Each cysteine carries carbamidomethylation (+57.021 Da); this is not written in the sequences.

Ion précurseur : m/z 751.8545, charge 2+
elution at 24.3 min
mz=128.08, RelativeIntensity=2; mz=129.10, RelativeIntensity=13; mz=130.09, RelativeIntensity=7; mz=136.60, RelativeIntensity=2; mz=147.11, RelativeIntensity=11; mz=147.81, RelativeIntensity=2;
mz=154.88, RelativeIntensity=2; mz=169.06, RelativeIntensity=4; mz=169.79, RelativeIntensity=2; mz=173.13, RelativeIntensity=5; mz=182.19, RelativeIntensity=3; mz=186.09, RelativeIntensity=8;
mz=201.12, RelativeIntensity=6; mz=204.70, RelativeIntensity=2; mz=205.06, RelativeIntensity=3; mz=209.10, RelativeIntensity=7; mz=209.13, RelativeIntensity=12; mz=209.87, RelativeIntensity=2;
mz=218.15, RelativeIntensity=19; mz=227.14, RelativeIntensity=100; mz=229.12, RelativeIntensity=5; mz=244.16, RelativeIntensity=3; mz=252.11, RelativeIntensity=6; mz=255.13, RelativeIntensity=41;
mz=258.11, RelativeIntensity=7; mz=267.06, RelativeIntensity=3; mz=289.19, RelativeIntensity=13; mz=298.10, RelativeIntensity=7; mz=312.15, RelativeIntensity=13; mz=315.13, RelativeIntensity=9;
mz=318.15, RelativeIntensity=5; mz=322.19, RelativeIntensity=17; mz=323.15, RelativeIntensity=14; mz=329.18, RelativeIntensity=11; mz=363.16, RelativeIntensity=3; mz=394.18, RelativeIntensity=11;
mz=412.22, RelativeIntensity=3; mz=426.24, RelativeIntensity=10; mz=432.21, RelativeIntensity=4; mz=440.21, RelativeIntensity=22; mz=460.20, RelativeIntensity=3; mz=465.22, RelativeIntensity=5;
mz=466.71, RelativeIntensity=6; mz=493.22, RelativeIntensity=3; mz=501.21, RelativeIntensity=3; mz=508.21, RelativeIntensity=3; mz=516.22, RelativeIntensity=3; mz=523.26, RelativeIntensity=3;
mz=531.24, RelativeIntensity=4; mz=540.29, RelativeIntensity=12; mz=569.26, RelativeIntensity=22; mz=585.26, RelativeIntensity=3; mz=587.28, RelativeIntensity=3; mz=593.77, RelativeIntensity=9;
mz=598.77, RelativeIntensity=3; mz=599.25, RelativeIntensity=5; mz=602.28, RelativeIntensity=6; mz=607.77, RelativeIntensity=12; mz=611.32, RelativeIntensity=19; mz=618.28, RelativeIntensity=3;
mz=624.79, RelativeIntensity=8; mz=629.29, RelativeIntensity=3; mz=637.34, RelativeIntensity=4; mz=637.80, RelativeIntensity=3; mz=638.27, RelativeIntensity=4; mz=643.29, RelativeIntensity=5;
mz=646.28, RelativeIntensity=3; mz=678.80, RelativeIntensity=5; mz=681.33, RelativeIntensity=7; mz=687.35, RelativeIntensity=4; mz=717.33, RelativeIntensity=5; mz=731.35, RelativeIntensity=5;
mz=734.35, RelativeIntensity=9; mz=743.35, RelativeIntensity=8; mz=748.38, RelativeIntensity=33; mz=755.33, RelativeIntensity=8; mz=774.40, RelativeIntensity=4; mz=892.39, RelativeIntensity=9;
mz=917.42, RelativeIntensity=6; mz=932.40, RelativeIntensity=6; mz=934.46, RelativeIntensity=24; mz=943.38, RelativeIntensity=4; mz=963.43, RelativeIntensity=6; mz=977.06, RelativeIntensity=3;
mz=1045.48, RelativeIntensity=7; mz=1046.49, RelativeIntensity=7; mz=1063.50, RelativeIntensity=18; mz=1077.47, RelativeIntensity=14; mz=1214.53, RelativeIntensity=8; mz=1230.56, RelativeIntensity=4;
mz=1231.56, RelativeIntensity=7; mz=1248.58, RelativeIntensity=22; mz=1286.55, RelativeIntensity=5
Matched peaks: 129.10 = y1-H2O, 130.09 = y1-NH3, 147.11 = y1, 186.09 = GQ internal, 201.12 = y2-NH3, 209.10 = HA internal, 218.15 = y2, 227.14 = a2, 252.11 = NH internal, 255.13 = b2, 258.11 = QE internal, 289.19 = y3, 312.15 = b3, 315.13 = GQE internal, 323.15 = HAN internal, 394.18 = ANHA internal, 412.22 = a4, 426.24 = y4, 440.21 = b4, 460.20 = HANH internal, 501.21 = GQEW internal, 523.26 = y5-NH3, 540.29 = y5, 569.26 = b5, 587.28 = y10-H2O²⁺, 598.77 = b10-H2O²⁺, 599.25 = b10-NH3²⁺, 607.77 = b10²⁺, 611.32 = y6, 624.79 = y11²⁺, 643.29 = b11²⁺, 678.80 = b12²⁺, 681.33 = y12²⁺, 731.35 = y7-NH3, 743.35 = precursor-NH3²⁺, 748.38 = y7, 755.33 = b6, 892.39 = b7, 934.46 = y8, 963.43 = b8, 1045.48 = y9-H2O, 1046.49 = y9-H2O 13C, 1063.50 = y9, 1077.47 = b9, 1214.53 = b10, 1231.56 = y11-NH3, 1248.58 = y11
What it could be:
1. [+26.0157]-DLGQEWHANHAAK, 0.90
PTMs: an acetaldehyde adduct on the N-terminus | Cleavages seen: 12 of 12 | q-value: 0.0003 | Organism: Flavobacterium johnsoniae | Observed mass: 1501.694 Da | Stretches of unproven order: none

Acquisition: The sample is from Flavobacterium johnsoniae UW101. Recorded for this sample: strain: UW101; material: soluble fraction; extract: SDS-PAGE gel bands, trypsin digest. The peptides come from proteins digested with trypsin. Measurements were performed with Orbitrap Fusion Lumos as the instrument.